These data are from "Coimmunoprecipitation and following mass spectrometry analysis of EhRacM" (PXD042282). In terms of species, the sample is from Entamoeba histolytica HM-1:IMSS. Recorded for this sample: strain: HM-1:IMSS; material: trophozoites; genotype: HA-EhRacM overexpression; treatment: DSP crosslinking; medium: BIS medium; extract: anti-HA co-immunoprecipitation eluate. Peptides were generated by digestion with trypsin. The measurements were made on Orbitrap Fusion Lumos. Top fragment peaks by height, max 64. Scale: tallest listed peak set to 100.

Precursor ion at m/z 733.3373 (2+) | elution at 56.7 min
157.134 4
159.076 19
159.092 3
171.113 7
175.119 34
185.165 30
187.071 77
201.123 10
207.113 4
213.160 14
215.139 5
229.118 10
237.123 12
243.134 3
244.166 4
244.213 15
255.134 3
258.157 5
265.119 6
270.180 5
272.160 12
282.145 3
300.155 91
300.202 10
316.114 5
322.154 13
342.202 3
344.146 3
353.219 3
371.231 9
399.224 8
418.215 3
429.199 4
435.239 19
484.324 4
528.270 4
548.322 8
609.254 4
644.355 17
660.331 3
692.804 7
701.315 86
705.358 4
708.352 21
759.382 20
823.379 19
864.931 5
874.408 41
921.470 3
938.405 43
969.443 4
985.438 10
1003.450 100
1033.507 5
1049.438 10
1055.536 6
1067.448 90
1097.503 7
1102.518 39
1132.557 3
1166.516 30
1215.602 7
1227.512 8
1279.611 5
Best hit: GELVEDDC(+57.02)ILM(+15.99)R - 99%
Modified residues: carbamidomethylation on C8 and oxidation on M11
Chemical formula: C59H100N16O23S2
Monoisotopic mass: 1464.6589 Da
Explained intensity: 77%
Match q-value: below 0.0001
From protein: Filopodin, putative (EHI_167130, C4LYB3)
Species: Entamoeba histolytica
Stretches of unproven order: G1-E2
Annotation:
  159.076 a2
  175.119 y1
  185.165 int(LV-CO)
  187.071 b2
  201.123 int(VE-CO)
  213.160 int(LV)
  215.139 int(EL-CO)
  229.118 int(VE)
  243.134 int(EL)
  258.157 y2-CH4SO
  272.160 a3
  282.145 b3-H2O
  300.155 b3
  322.154 y2
  342.202 int(ELV)
  344.146 int(VED)
  371.231 a4
  399.224 b4
  418.215 y3-NH3
  435.239 y3
  484.324 y4-CH4SO
  528.270 b5
  548.322 y4
  644.355 y5-CH4SO
  708.352 y5
  759.382 y6-CH4SO
  823.379 y6
  874.408 y7-CH4SO
  938.405 y7
  1003.450 y8-CH4SO
  1049.438 y8-H2O
  1067.448 y8
  1102.518 y9-CH4SO
  1166.516 y9
  1215.602 y10-CH4SO
  1279.611 y10